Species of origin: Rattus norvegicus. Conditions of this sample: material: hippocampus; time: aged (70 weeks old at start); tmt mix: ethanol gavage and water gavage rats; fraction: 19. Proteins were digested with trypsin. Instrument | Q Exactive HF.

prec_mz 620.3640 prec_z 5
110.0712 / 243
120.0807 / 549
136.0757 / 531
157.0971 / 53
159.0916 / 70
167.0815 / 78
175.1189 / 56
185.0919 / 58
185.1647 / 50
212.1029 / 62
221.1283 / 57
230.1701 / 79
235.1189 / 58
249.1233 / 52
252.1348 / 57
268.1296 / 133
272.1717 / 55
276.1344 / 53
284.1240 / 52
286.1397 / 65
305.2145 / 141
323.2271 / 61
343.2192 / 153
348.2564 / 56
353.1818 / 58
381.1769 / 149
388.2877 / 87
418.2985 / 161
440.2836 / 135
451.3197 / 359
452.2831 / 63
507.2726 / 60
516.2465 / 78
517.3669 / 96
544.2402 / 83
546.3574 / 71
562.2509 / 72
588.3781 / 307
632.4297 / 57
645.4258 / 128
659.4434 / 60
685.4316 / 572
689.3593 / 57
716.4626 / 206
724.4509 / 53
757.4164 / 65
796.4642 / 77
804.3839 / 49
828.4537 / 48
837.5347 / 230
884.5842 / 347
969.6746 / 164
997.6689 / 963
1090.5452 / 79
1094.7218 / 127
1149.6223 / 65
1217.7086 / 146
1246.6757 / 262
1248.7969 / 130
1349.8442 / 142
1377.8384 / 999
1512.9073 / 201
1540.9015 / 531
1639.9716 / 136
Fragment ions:
451.3197,y1
588.3781,y2
685.4316,y3
343.2192,y3^2
1149.6223,y7
1246.6757,y8
452.2831,b1
884.5842,b2
997.6689,b3
1094.7218,b4
1248.7969,b6
1377.8384,b7
1540.9015,b8
1639.9716,b9
796.4642,y4-18
969.6746,a3
1349.8442,a7
1512.9073,a8
157.0971,internal PS-28
167.0815,internal PS-18
185.0919,internal PS
221.1283,internal TF-28
235.1189,internal PH
249.1233,internal TF
252.1348,internal PPG
268.1296,internal PST-18
284.1240,internal PGE
286.1397,internal PST
381.1769,internal PPGE
544.2402,internal PPGEY
562.2509,internal PSTFE
110.0712,immonium H
120.0807,immonium F
136.0757,immonium Y
305.2145,intact tag
Best match: (tmtpro)-FK(tmtpro)LPPGEYVLVPSTFEPHK(tmtpro)
Assignment confidence: very strong
Modifications: a TMTpro tag on the N-terminus, a TMTpro tag on K2 and a TMTpro tag on K19 | Formula: C130[13C]21H232N26[15N]6O36 | Precursor mass error: +0.1 ppm | Intensity explained: 77% | Cleavages seen: 13 of 18 | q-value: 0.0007 | Protein: Calpain-2 catalytic subunit (Capn2, Q07009) | Protein's organism: Rattus norvegicus | Order taken from the database: P5-G6, L10-V11, S13-E16